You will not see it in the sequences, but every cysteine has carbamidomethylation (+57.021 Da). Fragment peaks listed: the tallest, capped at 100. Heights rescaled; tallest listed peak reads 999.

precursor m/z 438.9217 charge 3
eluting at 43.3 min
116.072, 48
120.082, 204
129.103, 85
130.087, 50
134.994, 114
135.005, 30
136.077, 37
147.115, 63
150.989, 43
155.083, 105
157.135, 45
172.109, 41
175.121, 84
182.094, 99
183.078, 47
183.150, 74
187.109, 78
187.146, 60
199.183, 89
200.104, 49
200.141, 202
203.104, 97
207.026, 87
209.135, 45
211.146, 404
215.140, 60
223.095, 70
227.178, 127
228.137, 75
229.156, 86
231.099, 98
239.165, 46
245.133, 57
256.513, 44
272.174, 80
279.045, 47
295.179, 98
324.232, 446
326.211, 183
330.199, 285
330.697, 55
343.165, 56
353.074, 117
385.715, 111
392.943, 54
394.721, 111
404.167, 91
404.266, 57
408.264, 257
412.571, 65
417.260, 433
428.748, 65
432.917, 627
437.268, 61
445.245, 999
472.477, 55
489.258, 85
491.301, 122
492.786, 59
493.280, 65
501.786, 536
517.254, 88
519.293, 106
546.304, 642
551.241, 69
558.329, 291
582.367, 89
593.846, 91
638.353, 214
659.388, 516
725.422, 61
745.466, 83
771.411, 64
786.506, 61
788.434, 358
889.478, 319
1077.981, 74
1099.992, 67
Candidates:
- QALLTELENRK (confidence 99%)
PTMs: none; Monoisotopic mass: 1313.7303 Da; Error: +9.8 ppm; Bonds covered: 9 of 10; From protein: Protein salvador homolog 1 (SAV1, Q9H4B6); Residues: 359-369; Protein's organism: Homo sapiens; Precursor neutral mass: 1313.743 Da; Order not fixed by the main ion series: N9-R10
Ions assigned:
| m/z | ion |
|---|---|
| 129.103 | y1-H2O |
| 130.087 | y1-NH3 |
| 147.115 | y1 |
| 172.109 | a2 |
| 182.094 | b2-H2O |
| 183.078 | b2-NH3 |
| 187.146 | int LT-CO |
| 199.183 | int LL-CO |
| 200.104 | b2 |
| 203.104 | int TE-CO |
| 209.135 | y3++ |
| 215.140 | int LT |
| 227.178 | int LL |
| 231.099 | int TE |
| 295.179 | b3-H2O |
| 330.199 | y5++ |
| 385.715 | y6-H2O++ |
| 394.721 | y6++ |
| 408.264 | b4-H2O |
| 417.260 | y3 |
| 432.917 | parent-H2O+++ |
| 445.245 | y7++ |
| 492.786 | y8-H2O++ |
| 493.280 | y8-NH3++ |
| 501.786 | y8++ |
| 546.304 | y4 |
| 558.329 | y9++ |
| 593.846 | y10++ |
| 638.353 | b6-H2O |
| 659.388 | y5 |
| 771.411 | y6-NH3 |
| 788.434 | y6 |
| 889.478 | y7 |

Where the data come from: Sample from Homo sapiens. The peptides come from proteins digested with trypsin. Tandem mass spectra were obtained by HCD.